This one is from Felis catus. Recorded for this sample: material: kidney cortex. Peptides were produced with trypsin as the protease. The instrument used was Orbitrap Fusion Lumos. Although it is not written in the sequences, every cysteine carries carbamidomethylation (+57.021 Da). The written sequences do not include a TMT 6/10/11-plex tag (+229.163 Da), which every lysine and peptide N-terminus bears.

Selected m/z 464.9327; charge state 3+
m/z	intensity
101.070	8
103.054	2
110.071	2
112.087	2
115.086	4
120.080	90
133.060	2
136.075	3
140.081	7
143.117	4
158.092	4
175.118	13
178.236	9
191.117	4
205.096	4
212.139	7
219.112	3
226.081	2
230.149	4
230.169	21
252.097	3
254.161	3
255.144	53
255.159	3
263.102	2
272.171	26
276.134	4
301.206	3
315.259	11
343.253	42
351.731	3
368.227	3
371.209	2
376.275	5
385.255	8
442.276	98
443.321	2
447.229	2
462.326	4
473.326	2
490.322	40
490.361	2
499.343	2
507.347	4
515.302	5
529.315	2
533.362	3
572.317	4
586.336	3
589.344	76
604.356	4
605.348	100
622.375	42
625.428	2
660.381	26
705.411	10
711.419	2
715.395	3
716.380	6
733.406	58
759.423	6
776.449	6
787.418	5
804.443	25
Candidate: LFDQAFGLPR
Estimated confidence: firm
Chemical formula: C63[13C]4H102N15[15N]O16; Share of listed intensity explained: 84%; Stretches of unproven order: none
Labelled peaks: 101.070: imm. Q; 112.087: imm. R-NH3; 120.080: imm. F; 158.092: y1-NH3; 175.118: y1; 191.117: int. AF-CO; 205.096: int. FG; 219.112: int. AF; 230.169: intact tag; 254.161: y2-H2O; 255.144: y2-NH3; 263.102: int. FD; 272.171: y2; 276.134: int. AFG; 315.259: a1; 343.253: b1; 368.227: y3-NH3; 385.255: y3; 442.276: y4; 462.326: a2; 490.322: b2; 572.317: y5-NH3; 589.344: y5; 605.348: b3; 660.381: y6; 705.411: a4; 715.395: b4-H2O; 716.380: b4-NH3; 733.406: b4; 776.449: a5; 787.418: b5-NH3; 804.443: b5